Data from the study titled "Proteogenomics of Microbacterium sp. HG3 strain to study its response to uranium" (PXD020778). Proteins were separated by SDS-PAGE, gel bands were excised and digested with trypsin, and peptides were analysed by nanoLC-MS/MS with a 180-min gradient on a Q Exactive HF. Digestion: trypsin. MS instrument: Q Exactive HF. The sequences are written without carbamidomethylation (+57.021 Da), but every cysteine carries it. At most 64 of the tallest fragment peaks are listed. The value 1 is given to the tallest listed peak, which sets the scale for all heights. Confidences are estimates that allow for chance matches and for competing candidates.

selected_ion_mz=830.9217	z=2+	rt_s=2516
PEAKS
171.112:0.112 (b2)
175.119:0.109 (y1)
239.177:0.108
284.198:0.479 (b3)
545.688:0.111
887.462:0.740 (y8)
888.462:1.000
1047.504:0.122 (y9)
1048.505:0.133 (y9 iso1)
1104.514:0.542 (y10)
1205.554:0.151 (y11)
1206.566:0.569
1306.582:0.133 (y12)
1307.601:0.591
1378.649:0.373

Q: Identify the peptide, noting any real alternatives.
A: GLIATTGCPSGEIQTR
Reliability: confident, 99%